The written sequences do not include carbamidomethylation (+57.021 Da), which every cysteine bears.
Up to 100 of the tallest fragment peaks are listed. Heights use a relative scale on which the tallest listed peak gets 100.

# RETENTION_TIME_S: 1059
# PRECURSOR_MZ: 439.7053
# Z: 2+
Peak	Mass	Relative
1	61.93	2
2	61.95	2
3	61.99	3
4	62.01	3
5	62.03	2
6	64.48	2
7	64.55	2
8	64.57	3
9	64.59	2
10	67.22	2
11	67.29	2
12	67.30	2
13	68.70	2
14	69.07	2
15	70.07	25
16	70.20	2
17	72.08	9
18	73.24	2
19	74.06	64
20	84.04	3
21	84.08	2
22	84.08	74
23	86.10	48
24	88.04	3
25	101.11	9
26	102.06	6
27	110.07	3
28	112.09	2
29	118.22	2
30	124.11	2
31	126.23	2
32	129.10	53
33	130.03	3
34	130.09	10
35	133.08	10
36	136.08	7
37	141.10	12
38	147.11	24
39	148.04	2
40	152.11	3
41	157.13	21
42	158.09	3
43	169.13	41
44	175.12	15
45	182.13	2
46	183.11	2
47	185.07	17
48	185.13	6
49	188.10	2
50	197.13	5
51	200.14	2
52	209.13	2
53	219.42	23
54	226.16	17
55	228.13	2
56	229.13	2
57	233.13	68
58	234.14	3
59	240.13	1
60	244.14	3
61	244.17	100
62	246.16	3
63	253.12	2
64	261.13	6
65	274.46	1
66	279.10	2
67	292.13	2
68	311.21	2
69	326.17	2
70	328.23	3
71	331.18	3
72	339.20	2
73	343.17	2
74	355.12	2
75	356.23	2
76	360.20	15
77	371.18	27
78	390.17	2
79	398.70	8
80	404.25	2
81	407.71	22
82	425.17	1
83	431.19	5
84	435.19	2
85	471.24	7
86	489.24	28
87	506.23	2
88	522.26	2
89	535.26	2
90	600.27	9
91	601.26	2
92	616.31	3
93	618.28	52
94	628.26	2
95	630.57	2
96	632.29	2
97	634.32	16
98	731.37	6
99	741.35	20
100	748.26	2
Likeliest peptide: M[Oxidation]IEENAR
Est. probability: 99%
Lower-ranked matches: none close
Modified residues: oxidation on M1
Chemical formula: C34H59N11O14S
Precursor mass error: -0.4 ppm
Cleavages seen: 6 of 6
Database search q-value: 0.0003
From protein: Limpet, isoform K (Lmpt, Q7KUQ6)
Protein positions: 337-343
Neutral mass: 877.396 Da
Peak labels: 84.04 (immonium E-H2O), 86.10 (immonium L/I), 102.06 (immonium E), 112.09 (immonium R-NH3), 158.09 (y1-NH3), 175.12 (y1), 197.13 (b2-CH4SO), 229.13 (y2-NH3), 233.13 (a2), 246.16 (y2), 261.13 (b2), 326.17 (b3-CH4SO), 343.17 (y3-NH3), 360.20 (y3), 390.17 (b3), 407.71 (prec-CH4SO++), 431.19 (prec-NH3++), 489.24 (y4), 600.27 (y5-H2O), 601.26 (y5-NH3), 618.28 (y5), 731.37 (y6)

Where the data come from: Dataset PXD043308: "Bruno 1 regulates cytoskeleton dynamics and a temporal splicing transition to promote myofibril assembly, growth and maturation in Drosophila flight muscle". Taxonomy: Drosophila melanogaster. Conditions of this sample: material: flight muscle. For digestion, trypsin was used. The instrument was Q Exactive HF, and the fragmentation method was HCD.